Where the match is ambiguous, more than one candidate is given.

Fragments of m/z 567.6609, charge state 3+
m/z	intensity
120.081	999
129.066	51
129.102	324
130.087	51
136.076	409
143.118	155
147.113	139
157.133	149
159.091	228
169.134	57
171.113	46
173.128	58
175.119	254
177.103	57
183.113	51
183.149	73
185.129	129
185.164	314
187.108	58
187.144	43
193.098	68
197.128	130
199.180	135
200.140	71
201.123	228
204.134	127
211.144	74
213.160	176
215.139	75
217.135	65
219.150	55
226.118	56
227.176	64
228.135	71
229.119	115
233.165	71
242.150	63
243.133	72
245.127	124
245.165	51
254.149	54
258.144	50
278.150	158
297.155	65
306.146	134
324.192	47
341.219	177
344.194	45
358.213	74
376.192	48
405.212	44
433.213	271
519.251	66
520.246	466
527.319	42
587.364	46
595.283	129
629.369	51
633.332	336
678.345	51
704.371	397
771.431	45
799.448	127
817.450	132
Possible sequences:
- VIQVSPFLLALSGNSR (99%)
Monoisotopic mass: 1699.9621 Da; Share of listed intensity explained: 60%; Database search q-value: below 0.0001; Order not shown by the fragments: V1-I2, V4-S5, P6-F7, N14-S15
Assignments: 175.119 is y1; 376.192 is y3; 433.213 is y4; 520.246 is y5; 633.332 is y6; 704.371 is y7; 817.450 is y8; 213.160 is b2; 341.219 is b3; 527.319 is b5; 771.431 is b7; 245.127 is y2-17; 799.448 is y8-18; 324.192 is b3-17; 185.164 is a2; 157.133 is int LA-28; 173.128 is int LS-28; 183.113 is int LS-18; 185.129 is int LA; 187.108 is int VS; 199.180 is int LL-28; 200.140 is int QV-28; 201.123 is int LS; 227.176 is int LL; 228.135 is int QV; 242.150 is int IQ; 258.144 is int LSG; 358.213 is int PFL; 120.081 is Imm-F

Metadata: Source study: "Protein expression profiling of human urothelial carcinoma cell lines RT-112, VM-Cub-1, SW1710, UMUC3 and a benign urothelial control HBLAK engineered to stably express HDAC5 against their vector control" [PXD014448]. The sample analysed here came from Homo sapiens. The sample: strain: UM-UC-3; material: cultured cells; genotype: HDAC5 overexpression (lentiviral); health: urothelial carcinoma; medium: DMEM GlutaMAX with 10% fetal calf serum. The proteins were cleaved with trypsin. The fragmentation method was HCD, and the measurements were made on Q Exactive.